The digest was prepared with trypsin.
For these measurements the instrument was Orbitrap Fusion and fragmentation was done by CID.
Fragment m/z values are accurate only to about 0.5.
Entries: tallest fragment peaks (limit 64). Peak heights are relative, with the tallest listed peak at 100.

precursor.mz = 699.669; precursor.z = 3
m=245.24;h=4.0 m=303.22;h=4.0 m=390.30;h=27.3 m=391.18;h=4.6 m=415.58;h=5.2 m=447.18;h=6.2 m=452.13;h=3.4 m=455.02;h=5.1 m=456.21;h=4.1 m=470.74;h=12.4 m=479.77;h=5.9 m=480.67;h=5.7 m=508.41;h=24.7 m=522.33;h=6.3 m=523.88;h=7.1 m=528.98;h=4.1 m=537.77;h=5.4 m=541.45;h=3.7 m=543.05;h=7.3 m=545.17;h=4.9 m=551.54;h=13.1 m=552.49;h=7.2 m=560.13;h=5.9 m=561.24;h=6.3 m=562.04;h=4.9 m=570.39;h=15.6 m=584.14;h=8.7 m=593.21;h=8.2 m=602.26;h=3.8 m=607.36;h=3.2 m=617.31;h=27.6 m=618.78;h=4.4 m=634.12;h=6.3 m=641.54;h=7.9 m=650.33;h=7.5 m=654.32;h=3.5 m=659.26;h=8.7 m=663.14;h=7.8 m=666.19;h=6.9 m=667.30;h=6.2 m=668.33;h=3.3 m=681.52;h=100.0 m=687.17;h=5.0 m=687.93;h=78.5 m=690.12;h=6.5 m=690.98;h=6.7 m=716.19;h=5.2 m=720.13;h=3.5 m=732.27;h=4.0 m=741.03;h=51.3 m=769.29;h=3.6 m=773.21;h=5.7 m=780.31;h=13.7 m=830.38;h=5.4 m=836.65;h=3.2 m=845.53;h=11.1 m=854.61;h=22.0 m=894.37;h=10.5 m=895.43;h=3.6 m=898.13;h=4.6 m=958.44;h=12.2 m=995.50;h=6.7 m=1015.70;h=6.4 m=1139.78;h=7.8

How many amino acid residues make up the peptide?
21 residues long.

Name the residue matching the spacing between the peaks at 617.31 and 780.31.
A gap of 163.00 fits tyrosine (Y), residue mass 163.06.

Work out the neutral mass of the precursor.
First m/z − 1.00728, then × 3: 2095.985 Da.

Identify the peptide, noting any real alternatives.
[TMT6plex]-GSGGGGGGGGQGSTNYGK[Acetyl]SQR
Conf.: almost certain

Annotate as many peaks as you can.
m/z 303.22: y2
m/z 390.30: y3
m/z 391.18: y3 13C
m/z 470.74: b11-H2O²⁺
m/z 479.77: b11²⁺
m/z 508.41: b12²⁺
m/z 545.17: b5
m/z 551.54: b13²⁺
m/z 570.39: y10²⁺
m/z 593.21: b14-H2O²⁺
m/z 617.31: y5
m/z 659.26: b7
m/z 741.03: b16²⁺
m/z 769.29: b17²⁺
m/z 780.31: y6
m/z 830.38: b10
m/z 845.53: b18-H2O²⁺
m/z 854.61: b18²⁺
m/z 894.37: y7
m/z 895.43: y7 13C
m/z 958.44: b11
m/z 995.50: y8

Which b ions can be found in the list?
b5, b7, b10, b11, b12, b13, b16, b17 and b18.